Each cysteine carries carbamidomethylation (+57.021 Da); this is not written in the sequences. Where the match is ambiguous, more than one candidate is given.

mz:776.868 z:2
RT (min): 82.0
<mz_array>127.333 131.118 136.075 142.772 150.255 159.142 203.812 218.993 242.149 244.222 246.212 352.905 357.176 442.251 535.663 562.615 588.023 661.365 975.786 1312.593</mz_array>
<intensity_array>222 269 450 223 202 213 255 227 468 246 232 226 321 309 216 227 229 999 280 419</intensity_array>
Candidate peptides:
1) LQDYQEDPELFR, 90%
Intensity explained: 36%
Bonds covered: 3 of 11
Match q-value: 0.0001
Organism: Sparus aurata
Order not shown by the fragments: L1-Q2, Y4-D7, P8-R12
Ions assigned:
  136.075 immonium Y
  242.149 b2
  357.176 b3
  661.365 y5

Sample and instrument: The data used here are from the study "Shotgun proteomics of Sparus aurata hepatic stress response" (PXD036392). The sample was obtained from Sparus aurata. enzyme=trypsin. Mass spectrometer used: Q Exactive.